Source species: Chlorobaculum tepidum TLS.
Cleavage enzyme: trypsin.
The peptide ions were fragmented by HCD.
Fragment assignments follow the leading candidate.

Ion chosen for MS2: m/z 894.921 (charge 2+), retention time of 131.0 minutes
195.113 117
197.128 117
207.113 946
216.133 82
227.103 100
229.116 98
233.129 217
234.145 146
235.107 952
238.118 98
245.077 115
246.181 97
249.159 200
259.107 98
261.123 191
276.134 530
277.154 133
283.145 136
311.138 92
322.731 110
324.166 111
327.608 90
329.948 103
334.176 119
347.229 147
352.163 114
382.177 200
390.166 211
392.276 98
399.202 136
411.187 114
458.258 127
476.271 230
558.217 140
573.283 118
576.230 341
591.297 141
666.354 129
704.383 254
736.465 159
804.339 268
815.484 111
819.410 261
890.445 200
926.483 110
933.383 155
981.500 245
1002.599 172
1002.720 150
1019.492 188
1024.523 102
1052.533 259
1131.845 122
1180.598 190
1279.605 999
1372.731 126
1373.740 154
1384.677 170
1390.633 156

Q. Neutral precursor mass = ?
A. 1787.827 Da; that is (m/z − 1.00728) times 2.

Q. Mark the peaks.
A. y2 +SK at 234.145, y3 +L at 347.229, y4 +E at 476.271, y5 +D at 591.297, y6 +L at 704.383, y7 +D at 819.410, y8 +A at 890.445, y9 +E at 1019.492, y11 +PY at 1279.605, b2 +AY at 235.107, b3 +F at 382.177, y2-H2O at 216.133, y4-H2O at 458.258, y5-H2O at 573.283, y12-NH3 at 1390.633, a2 at 207.113, int. DL at 229.116, int. PY-CO at 233.129, int. DE at 245.077, int. PY at 261.123, int. FQ at 276.134, int. YF-CO at 283.145, int. YF at 311.138, int. PYE at 390.166, int. PYEAD at 576.230

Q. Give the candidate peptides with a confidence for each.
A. AYFQPYEADLDELSK
Confidence: 99%
Another precursor seems to contribute: LYGAGFQASDITGIYGR/2 at m/z 894.95, with b2 at 277.154, b3 at 334.176, y6 at 666.354, y9 at 981.500, y10 at 1052.533, y11 at 1180.598, y13 at 1384.677